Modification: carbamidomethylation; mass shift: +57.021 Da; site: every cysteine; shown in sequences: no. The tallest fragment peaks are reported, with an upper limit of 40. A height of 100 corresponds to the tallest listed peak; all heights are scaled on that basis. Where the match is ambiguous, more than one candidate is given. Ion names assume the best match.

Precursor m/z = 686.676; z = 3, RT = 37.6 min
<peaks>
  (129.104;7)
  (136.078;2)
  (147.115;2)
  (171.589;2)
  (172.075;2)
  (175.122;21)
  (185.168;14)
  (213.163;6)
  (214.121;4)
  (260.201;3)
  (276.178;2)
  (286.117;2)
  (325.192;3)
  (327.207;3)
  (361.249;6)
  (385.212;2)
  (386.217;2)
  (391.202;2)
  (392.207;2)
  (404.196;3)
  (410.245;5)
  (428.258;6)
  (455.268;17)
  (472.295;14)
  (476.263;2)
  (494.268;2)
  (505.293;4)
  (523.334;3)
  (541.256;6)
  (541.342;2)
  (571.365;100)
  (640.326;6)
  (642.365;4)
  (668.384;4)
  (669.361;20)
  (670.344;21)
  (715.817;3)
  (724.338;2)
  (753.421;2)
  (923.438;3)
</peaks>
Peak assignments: {"Y immonium": 136.078, "y1": 175.122, "a2": 185.168, "b2": 213.163, "b3": 327.207, "y3": 404.196, "y4": 541.256, "y5": 640.326, "y11-NH3 2+": 715.817, "y11 2+": 724.338, "y15 2+": 923.438}
Shortlist:
#1 IVNGNIQENCYIVHNDR: 90%
Modified residues: only the fixed ones
Elemental formula: C86H136N28O29S
Theoretical neutral mass: 2056.9749 Da
Share of listed intensity explained: 21%
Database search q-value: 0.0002
Source protein: MBL fold metallo-hydrolase (yqgX, A0A1D2KCQ7)
Position in protein: 7-23
Protein's organism: Brochothrix thermosphacta
Neutral mass: 2057.006 Da

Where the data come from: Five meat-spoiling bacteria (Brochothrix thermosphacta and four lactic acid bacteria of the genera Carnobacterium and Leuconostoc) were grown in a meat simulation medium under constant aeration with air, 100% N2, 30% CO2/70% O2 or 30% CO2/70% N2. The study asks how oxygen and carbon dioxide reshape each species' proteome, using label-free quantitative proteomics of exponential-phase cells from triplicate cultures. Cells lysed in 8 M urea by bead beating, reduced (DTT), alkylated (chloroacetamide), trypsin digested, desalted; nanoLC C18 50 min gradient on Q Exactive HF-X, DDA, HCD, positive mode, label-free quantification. Sample details: material: bacterial cells; medium: meat simulation medium; time: exponential growth phase. For digestion, trypsin was used. MS instrument: Q Exactive HF-X | fragmentation: HCD.